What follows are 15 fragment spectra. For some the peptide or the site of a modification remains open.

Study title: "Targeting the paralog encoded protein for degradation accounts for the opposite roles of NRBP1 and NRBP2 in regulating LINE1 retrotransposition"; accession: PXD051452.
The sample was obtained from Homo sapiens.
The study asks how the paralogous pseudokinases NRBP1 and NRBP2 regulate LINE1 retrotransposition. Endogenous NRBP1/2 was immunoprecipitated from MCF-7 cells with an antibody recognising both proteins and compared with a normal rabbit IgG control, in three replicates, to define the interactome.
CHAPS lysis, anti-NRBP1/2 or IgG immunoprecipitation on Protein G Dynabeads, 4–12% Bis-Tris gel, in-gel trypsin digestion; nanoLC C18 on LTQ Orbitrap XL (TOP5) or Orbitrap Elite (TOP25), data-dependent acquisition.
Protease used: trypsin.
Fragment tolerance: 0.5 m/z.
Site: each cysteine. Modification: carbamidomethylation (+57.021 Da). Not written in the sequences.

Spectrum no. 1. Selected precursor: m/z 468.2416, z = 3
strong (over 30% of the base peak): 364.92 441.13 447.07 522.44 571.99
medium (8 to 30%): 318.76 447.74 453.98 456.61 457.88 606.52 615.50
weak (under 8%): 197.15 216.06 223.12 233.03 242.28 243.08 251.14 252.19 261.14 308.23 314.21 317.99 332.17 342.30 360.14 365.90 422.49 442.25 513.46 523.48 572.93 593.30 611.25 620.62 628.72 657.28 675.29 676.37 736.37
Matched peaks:
364.92,y6++
422.49,y7++
457.88,y8++
522.44,y9++
571.99,y10++
261.14,b2
360.14,b3
675.29,b6
314.21,y2-NH3
332.17,a3
615.50,y5 or y11++
676.37,b6 13C
Putative peptide: (+26)-M(ox)SVEADINGLRR
P(correct): 0.75
Could also be: something unlisted (prob. 0.25)

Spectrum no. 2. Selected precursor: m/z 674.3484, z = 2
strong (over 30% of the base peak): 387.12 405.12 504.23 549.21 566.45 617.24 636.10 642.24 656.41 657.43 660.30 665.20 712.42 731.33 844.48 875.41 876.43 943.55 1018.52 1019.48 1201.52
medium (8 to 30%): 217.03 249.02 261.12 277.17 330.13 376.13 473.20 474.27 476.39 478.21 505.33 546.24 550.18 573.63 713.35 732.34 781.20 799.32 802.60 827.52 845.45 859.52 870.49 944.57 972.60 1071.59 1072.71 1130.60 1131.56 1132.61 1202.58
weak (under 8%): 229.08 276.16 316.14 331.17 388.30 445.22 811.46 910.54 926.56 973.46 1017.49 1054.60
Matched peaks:
261.12,y2
376.13,y3
546.24,y5
660.30,y6
731.33,y7
844.48,y8
943.55,y9
1071.59,y10
277.17,b2
405.12,b3
504.23,b4
617.24,b5
859.52,b8
972.60,b9
1201.52,b11
926.56,y9-NH3
1054.60,y10-NH3
387.12,b3-H2O
249.02,a2
665.20,precursor-H2O++
388.30,b3-H2O 13C
505.33,b4 13C
732.34,y7 13C
845.45,y8 13C
944.57,y9 13C
973.46,b9 13C
1072.71,y10 13C
1202.58,b11 13C
Putative peptide: (+26)-YSQVLANGLDNK
P(correct): 0.90
Could also be: none
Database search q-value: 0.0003 | Organism: Homo sapiens | Residues the ladder does not order: Y1-S2

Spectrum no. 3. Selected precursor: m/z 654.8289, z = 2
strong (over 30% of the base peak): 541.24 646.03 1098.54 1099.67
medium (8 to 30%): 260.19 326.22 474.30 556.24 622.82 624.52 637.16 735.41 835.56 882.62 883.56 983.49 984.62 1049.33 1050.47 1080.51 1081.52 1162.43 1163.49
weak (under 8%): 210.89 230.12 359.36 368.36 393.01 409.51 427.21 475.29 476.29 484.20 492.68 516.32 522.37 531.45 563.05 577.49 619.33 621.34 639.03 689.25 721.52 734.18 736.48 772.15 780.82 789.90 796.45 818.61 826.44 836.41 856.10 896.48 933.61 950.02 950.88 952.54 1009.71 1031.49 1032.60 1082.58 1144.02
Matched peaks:
260.19,y2
359.36,y3
474.30,y4
621.34,y5
735.41,y6
368.36,y6++
882.62,y7
983.49,y8
1098.54,y9
326.22,b3
427.21,b4
1049.33,b9
1162.43,b10
1080.51,y9-H2O
1081.52,y9-NH3
556.24,b5-H2O
1031.49,b9-H2O
646.03,precursor-H2O++
475.29,y4 13C
736.48,y6 13C
984.62,y8 13C
1050.47,b9 13C
1082.58,y9-NH3 13C
1099.67,y9 13C
1163.49,b10 13C
Putative peptide: (+26)-ALDTM(ox)NFDVIK
P(correct): 0.45
Could also be: something unlisted (prob. 0.55)

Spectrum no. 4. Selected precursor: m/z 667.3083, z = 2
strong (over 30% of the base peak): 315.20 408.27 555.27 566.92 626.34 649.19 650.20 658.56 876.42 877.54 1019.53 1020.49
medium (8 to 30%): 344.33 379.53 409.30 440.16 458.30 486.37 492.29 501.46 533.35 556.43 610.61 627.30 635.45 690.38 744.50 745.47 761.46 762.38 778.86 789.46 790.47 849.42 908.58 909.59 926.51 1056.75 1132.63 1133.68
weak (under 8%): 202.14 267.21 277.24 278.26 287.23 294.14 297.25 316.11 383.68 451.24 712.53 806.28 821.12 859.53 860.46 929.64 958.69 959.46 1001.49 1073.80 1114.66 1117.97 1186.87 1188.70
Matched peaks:
294.14,y2
408.27,y3
555.27,y4
626.34,y5
789.46,y6
876.42,y7
1019.53,y8
1132.63,y9
566.92,y9++
610.61,y10++
202.14,b2
315.20,b3
458.30,b4
926.51,b8
277.24,y2-NH3
859.53,y7-NH3
1001.49,y8-H2O
501.46,y8-H2O++
1114.66,y9-H2O
297.25,b3-H2O
440.16,b4-H2O
690.38,b6-H2O
761.46,b7-H2O
762.38,b7-NH3
908.58,b8-H2O
287.23,a3
658.56,precursor-H2O++
409.30,y3 13C
556.43,y4 13C
627.30,y5 13C
790.47,y6 13C
877.54,y7 13C
1020.49,y8 13C
1133.68,y9 13C
Putative peptide: NSLE(me)SYAFNM(ox)K
P(correct): 0.90
Could also be: none
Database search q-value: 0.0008 | Organism: Homo sapiens | Residues the ladder does not order: M10-K11

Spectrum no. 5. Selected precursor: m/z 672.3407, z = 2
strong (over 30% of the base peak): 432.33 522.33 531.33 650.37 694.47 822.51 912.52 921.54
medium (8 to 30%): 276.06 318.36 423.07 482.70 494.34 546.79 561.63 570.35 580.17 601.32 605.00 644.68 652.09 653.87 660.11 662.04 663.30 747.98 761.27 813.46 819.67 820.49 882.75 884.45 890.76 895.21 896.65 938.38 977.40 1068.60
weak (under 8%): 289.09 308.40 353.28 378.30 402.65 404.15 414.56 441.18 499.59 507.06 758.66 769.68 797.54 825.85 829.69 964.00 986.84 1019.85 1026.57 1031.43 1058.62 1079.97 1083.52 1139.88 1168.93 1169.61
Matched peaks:
318.36,y2
432.33,y3
531.33,y4
694.47,y5
822.51,y6
921.54,y7
1068.60,y8
570.35,y9++
276.06,b3
522.33,b5
650.37,b6
813.46,b7
912.52,b8
1026.57,b9
1169.61,b10
494.34,a5
663.30,precursor-H2O++
Putative peptide: GFAFVQYVNE(me)R
P(correct): 0.90
Could also be: none
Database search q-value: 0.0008 | Organism: Homo sapiens | Residues the ladder does not order: G1-F2

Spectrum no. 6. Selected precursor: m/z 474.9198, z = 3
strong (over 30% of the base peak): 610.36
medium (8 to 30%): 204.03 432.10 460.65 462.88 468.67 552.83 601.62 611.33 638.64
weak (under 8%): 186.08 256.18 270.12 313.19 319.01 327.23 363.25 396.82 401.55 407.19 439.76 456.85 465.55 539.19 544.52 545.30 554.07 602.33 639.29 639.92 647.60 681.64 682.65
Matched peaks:
204.03,y2
319.01,y3
545.30,y5
313.19,b2
539.19,b4
327.23,b5++
439.76,b7++
552.83,b9++
610.36,b10++
638.64,b11++
186.08,y2-H2O
601.62,b10-H2O++ or b10-NH3++
Putative peptide: RRPENPKPQ(deam)DGK
P(correct): 0.95
Could also be: none
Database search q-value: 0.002 | Organism: Homo sapiens | Residues the ladder does not order: P3-E4, P6-K7, P8-Q9

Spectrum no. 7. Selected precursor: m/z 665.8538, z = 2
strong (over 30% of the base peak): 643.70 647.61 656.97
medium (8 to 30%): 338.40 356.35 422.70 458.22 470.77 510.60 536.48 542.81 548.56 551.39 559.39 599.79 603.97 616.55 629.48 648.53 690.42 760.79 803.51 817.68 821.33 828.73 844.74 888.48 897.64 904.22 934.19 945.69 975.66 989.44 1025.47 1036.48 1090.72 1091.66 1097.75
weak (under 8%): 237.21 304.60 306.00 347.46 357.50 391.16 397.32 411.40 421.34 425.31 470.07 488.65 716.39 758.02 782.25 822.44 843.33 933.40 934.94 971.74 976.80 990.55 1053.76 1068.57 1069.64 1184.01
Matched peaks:
397.32,y3
510.60,y4
760.79,y6
817.68,y7
888.48,y8
975.66,y9
488.65,y9++
1090.72,y10
356.35,b3
1097.75,b10
338.40,b3-H2O
425.31,b4-H2O
690.42,b7-H2O
803.51,b8-H2O
1069.64,a10
656.97,precursor-H2O++
976.80,y9 13C
Putative peptide: (+26)-ITDSAGHILYSK
P(correct): 0.85
Could also be: something unlisted (prob. 0.15)
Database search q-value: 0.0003 | Organism: Homo sapiens | Residues the ladder does not order: I1-T2, H7-I8, S11-K12

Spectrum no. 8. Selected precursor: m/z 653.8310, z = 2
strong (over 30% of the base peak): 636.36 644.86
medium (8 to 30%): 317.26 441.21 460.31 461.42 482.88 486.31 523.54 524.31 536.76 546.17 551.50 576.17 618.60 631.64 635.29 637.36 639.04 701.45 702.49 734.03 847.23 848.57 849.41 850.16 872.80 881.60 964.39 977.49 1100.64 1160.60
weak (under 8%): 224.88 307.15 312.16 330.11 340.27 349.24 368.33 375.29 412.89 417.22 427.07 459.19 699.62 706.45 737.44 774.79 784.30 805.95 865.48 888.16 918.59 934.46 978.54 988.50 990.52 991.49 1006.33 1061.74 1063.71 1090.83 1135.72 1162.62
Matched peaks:
317.26,y3
460.31,y4
701.45,y6
848.57,y7
977.49,y8
330.11,b3
459.19,b4
990.52,b8
1160.60,b10
312.16,b3-H2O
441.21,b4-H2O
644.86,precursor-H2O++
849.41,y7 13C
978.54,y8 13C
Putative peptide: TDLEM(ox)QIE(me)GLK
P(correct): 0.90
Could also be: none
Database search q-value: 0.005 | Residues the ladder does not order: T1-L3, Q6-I7, G9-L10

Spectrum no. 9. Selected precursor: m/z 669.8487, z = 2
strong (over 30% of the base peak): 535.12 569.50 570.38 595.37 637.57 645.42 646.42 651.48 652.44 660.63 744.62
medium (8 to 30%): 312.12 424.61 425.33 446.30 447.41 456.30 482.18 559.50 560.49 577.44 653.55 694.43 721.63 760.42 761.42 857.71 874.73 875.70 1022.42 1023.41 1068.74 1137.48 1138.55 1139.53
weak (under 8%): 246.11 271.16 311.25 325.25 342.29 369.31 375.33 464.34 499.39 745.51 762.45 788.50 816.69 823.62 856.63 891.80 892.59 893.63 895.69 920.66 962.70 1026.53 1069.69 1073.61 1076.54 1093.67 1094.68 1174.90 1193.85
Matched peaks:
645.42,y6
744.62,y7
857.71,y8
1068.74,y10
535.12,y10++
271.16,b2
482.18,b4
595.37,b5
694.43,b6
464.34,b4-H2O
577.44,b5-H2O
660.63,precursor-H2O++
646.42,y6 13C
745.51,y7 13C
1069.69,y10 13C
Putative peptide: (+26)-EDPNLVPSISNK
P(correct): 0.40
Could also be: something unlisted (prob. 0.60)

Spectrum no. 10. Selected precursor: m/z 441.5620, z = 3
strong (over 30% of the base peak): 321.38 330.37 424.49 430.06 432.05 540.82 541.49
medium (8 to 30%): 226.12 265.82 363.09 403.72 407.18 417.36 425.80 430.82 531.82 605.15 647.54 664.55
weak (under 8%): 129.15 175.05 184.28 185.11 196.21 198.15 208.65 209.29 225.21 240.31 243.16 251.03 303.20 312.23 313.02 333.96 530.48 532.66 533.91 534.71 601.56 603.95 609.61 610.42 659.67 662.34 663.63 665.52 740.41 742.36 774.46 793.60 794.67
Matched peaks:
175.05,y1
303.20,y2
417.36,y3
209.29,y3++
530.48,y4
265.82,y4++
330.37,y5++
774.46,y6
540.82,y8++
605.15,y9++
403.72,y9+++
243.16,b2
321.38,y5-H2O++
531.82,y8-H2O++
225.21,b2-H2O
226.12,b2-NH3
Putative peptide: NKYE(me)DEINKR
P(correct): 0.85
Could also be: something unlisted (prob. 0.15)
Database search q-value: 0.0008 | Residues the ladder does not order: Y3-E4

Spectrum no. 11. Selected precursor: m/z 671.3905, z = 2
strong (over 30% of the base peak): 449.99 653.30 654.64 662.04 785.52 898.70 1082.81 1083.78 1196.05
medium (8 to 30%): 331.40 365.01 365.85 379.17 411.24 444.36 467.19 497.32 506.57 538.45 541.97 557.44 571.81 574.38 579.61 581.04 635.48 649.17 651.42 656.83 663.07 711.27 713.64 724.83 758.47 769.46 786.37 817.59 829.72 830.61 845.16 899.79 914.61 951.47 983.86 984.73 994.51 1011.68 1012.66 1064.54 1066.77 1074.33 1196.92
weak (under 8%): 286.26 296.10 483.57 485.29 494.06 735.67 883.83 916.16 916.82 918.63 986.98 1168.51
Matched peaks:
331.40,y3
444.36,y4
557.44,y5
829.72,y7
785.52,b6
898.70,b7
449.99,b7++
1011.68,b8
506.57,b8++
1082.81,b9
1196.05,b10
485.29,a4
662.04,precursor-H2O++
786.37,b6 13C
899.79,b7 13C
1083.78,b9 13C
1196.92,b10 13C
Putative peptide: RQVEE(me)EILALK
P(correct): 0.55
Could also be: RQVEEE(me)ILALK (prob. 0.20); RQVE(me)EEILALK (prob. 0.15)
Organism: Homo sapiens

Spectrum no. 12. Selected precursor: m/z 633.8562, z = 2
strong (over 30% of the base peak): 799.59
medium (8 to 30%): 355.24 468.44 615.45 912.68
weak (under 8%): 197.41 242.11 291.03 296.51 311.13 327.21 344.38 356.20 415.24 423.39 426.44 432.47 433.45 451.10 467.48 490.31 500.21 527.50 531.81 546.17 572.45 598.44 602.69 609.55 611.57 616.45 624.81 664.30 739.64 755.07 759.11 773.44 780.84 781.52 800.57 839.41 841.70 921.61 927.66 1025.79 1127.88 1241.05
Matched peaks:
490.31,y4
799.59,y7
912.68,y8
1025.79,y9
242.11,b2
355.24,b3
468.44,b4
781.52,y7-H2O
356.20,b3 13C
800.57,y7 13C
Putative peptide: (+26)-TNIIPVIEDAR
P(correct): 0.45
Could also be: (+26)-TNIIPVLEDAR (prob. 0.45); something unlisted (prob. 0.10)

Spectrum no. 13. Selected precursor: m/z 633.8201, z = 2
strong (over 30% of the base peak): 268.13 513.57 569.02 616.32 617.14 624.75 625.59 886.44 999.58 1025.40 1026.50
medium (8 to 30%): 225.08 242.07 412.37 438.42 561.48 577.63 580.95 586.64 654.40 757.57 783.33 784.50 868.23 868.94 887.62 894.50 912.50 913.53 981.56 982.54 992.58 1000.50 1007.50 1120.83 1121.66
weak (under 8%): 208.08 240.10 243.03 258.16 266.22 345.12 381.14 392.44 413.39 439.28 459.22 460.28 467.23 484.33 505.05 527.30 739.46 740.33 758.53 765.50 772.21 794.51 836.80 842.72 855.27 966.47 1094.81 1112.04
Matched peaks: none
Putative peptide: no reliable match

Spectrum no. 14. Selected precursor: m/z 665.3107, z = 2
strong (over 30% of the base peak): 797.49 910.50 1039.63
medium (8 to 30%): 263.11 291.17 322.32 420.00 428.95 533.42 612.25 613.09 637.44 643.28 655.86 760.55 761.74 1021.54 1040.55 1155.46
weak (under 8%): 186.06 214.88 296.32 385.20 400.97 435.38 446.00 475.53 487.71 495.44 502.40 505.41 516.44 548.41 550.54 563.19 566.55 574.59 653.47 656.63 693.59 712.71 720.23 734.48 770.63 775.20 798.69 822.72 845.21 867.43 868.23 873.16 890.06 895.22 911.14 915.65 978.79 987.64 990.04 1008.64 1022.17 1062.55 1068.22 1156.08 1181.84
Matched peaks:
322.32,y2
435.38,y3
550.54,y4
637.44,y5
797.49,y6
910.50,y7
1039.63,y8
291.17,b2
420.00,b3
533.42,b4
693.59,b5
1008.64,b8
1155.46,b9
1021.54,y8-H2O
263.11,a2
505.41,a4
867.43,a7
798.69,y6 13C
1040.55,y8 13C
Putative peptide: FE(me)ELCSDLFR
P(correct): 0.90
Could also be: none
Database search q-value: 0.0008 | Residues the ladder does not order: F1-E2

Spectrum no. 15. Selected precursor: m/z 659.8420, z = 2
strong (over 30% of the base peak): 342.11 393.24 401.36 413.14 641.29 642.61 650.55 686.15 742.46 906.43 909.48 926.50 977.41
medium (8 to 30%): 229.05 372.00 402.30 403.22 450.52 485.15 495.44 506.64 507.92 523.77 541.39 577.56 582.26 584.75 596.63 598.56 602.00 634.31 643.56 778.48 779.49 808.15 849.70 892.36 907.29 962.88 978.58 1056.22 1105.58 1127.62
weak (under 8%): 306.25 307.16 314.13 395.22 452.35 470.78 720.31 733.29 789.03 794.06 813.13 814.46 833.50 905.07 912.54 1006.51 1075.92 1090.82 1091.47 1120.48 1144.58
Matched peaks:
393.24,y3
778.48,y6
906.43,y8
977.41,y9
229.05,b2
342.11,b3
413.14,b4
541.39,b6
926.50,b9
1144.58,b11
395.22,b4-H2O
452.35,b5-H2O
1127.62,b11-NH3
314.13,a3
650.55,precursor-H2O++
907.29,y8 13C
978.58,y9 13C
Putative peptide: NNLAGAE(me)ELFAR
P(correct): 0.45
Could also be: NNLAGAEE(me)LFAR (prob. 0.45)
Organism: Homo sapiens